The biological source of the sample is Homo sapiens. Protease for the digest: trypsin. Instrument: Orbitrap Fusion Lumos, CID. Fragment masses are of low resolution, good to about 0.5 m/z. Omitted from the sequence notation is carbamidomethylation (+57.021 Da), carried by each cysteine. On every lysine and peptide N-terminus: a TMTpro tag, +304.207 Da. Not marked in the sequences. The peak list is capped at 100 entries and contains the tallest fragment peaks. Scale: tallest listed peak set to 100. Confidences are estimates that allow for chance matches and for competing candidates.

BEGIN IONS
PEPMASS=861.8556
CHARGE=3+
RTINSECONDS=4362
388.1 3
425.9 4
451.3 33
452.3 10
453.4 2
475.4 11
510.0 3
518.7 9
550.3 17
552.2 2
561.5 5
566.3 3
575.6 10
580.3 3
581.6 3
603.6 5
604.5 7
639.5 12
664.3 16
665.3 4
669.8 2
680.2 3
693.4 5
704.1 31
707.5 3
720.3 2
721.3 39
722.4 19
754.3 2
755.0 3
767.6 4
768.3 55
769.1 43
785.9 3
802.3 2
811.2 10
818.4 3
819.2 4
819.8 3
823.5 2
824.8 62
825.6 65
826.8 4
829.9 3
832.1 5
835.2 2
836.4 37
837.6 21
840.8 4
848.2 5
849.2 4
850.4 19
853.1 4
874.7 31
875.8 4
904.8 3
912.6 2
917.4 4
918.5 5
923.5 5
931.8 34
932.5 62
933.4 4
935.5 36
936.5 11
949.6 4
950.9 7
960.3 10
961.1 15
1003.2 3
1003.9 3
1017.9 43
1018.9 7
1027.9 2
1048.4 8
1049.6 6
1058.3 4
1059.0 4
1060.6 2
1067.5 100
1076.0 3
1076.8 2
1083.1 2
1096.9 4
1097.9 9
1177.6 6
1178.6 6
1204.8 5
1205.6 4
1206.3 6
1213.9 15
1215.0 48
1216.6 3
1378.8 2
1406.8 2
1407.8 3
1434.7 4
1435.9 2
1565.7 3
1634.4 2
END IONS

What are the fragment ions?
[(451.3, "y1"), (452.3, "y1+i"), (475.4, "b3(2+)"), (518.7, "b4(2+)"), (550.3, "y2"), (575.6, "b5(2+)"), (639.5, "b7(2+)"), (664.3, "y3"), (665.3, "y3+i"), (704.1, "b8(2+)"), (721.3, "y4"), (722.4, "y4+i"), (768.3, "b9(2+)"), (824.8, "b10(2+)"), (836.4, "y5"), (837.6, "y5+i"), (850.4, "b2"), (874.7, "b11(2+)"), (932.5, "b12(2+)"), (935.5, "y6"), (936.5, "y6+i"), (949.6, "b3"), (961.1, "b13(2+)"), (1017.9, "b14(2+)"), (1048.4, "y7"), (1049.6, "y7+i"), (1067.5, "b15(2+)"), (1177.6, "y8"), (1178.6, "y8+i"), (1406.8, "b8"), (1434.7, "y11"), (1435.9, "y11+i")]

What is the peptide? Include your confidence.
KLVSIGAEEIVDGNVK
How sure: 0.99

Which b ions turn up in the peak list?
b2, b3, b4, b5, b7, b8, b9, b10, b11, b12, b13, b14 and b15.

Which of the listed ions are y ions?
y1, y2, y3, y4, y5, y6, y7, y8 and y11.

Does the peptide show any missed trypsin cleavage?
1 (after K1).